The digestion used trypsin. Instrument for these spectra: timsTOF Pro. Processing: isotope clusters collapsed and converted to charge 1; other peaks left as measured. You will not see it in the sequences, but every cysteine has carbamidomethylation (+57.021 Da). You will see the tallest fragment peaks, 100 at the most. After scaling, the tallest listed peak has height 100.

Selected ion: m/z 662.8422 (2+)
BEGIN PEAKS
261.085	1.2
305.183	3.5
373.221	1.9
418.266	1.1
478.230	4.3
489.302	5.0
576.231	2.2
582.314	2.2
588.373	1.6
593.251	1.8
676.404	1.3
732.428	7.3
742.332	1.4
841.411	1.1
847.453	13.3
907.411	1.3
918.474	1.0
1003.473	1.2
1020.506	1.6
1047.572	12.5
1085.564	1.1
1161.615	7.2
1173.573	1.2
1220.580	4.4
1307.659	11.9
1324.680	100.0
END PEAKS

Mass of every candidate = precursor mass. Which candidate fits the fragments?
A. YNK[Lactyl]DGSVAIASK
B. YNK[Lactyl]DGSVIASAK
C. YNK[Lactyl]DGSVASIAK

Answer A: YNK[Lactyl]DGSVAIASK. How many b and y ions does each candidate match? 12 for A, 10 for B and 10 for C.

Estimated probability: 0.90
Annotated peaks:
261.09,b2-NH3
305.18,y3
418.27,y4
478.23,b3
489.30,y5
576.23,b4-NH3
588.37,y6
593.25,b4
732.43,y8
847.45,y9
907.41,b8
1003.47,b9-NH3
1020.51,b9
1047.57,y10
1161.62,y11
1324.68,precursor